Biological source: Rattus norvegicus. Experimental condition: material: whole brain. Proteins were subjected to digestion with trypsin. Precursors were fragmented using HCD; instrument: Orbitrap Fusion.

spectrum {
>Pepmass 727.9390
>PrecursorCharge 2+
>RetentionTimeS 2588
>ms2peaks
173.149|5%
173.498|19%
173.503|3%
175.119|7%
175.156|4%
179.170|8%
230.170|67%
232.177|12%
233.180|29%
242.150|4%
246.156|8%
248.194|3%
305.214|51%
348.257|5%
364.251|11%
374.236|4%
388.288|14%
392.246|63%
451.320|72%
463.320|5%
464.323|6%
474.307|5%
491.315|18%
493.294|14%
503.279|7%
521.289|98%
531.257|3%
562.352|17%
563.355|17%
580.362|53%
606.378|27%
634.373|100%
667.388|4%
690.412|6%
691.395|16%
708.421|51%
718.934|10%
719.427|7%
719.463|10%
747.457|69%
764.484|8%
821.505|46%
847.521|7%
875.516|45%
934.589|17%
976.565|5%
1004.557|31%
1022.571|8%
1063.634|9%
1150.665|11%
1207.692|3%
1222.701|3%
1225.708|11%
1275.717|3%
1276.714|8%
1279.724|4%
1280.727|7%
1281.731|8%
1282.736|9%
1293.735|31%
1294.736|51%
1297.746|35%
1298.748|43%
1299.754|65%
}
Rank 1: (tmtpro)-SEILQEK(tmtpro)
How sure: leaning
Competing matches: (tmtpro)-SELLQEK(tmtpro) - doubtful; (tmtpro)-SELIQEK(tmtpro) - doubtful
These differ only by I and L, which have the same mass.
Measured neutral mass: 1453.863 Da
Labelled peaks (first sequence): [(634.373, "b3+"), (521.289, "b2+"), (451.320, "y1+"), (747.457, "b4+"), (392.246, "b1+"), (580.362, "y2+"), (708.421, "y3+"), (305.214, "cleaved tag"), (821.505, "y4+"), (875.516, "b5+"), (1004.557, "b6+"), (606.378, "a3+"), (562.352, "y2-H2O+"), (934.589, "y5+"), (691.395, "y3-NH3+"), (493.294, "a2+"), (364.251, "a1+"), (718.934, "parent-H2O++"), (719.463, "a4+"), (1063.634, "y6+"), (847.521, "a5+"), (503.279, "b2-H2O+"), (719.427, "parent-NH3++"), (690.412, "y3-H2O+"), (976.565, "a6+"), (242.150, "int(LQ)")]